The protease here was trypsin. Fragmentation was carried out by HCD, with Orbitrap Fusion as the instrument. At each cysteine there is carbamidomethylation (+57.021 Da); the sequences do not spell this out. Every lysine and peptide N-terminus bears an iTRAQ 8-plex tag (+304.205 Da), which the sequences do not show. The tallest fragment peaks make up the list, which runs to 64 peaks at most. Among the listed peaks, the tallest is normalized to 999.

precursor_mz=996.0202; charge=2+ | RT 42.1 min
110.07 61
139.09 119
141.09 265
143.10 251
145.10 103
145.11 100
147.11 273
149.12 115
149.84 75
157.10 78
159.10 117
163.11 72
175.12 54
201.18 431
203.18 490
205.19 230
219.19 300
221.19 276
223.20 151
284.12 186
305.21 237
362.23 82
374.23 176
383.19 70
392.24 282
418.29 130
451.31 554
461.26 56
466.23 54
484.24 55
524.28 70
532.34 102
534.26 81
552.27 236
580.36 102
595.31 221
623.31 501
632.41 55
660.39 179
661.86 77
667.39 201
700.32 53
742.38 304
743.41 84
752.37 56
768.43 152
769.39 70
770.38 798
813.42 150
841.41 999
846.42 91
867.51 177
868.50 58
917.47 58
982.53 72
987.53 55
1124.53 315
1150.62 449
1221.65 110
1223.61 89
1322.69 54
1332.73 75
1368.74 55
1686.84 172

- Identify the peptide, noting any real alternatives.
  1. SCAFAPADVTSEK | 99%

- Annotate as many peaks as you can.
  451.31,y1 +K
580.36,y2 +E
667.39,y3 +S
768.43,y4 +T
867.51,y5 +V
982.53,y6 +D
1150.62,y8 +PA
1221.65,y9 +A
1368.74,y10 +F
392.24,b1 +S
552.27,b2 +C
623.31,b3 +A
770.38,b4 +F
841.41,b5 +A
1124.53,b8 +PAD
1223.61,b9 +V
534.26,b2-H2O
752.37,b4-H2O
524.28,a2
595.31,a3
742.38,a4
813.42,a5
284.12,internal-PAD
305.21,whole tag